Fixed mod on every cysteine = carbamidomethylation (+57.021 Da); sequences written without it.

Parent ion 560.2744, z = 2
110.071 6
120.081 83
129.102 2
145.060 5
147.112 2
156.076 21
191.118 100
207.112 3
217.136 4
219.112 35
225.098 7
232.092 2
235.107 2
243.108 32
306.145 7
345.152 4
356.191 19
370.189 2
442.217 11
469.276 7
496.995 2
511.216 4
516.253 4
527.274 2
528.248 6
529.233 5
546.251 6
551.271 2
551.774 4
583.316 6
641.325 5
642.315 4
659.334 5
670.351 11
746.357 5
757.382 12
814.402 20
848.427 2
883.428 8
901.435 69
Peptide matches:
  AFSGSSNLLSH (very high)
Mods: none | Molecular formula: C48H74N14O17 | Matched intensity: 88% | Bonds covered: 9 of 10 | Residues whose order the peaks leave open: A1-F2
Marked peaks: 110.07 is imm. H | 120.08 is imm. F | 145.06 is SG internal | 156.08 is y1 | 191.12 is a2 | 207.11 is FS-CO internal | 219.11 is b2 | 225.10 is y2-H2O | 232.09 is SGS internal | 235.11 is FS internal | 243.11 is y2 | 306.15 is b3 | 345.15 is b4-H2O | 356.19 is y3 | 370.19 is y7-H2O++ | 442.22 is y9-H2O++ | 469.28 is y4 | 551.27 is precursor-H2O++ | 583.32 is y5 | 670.35 is y6 | 757.38 is y7 | 814.40 is y8 | 883.43 is y9-H2O | 901.44 is y9

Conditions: Derived from Homo sapiens. Note that fragmentation was by HCD.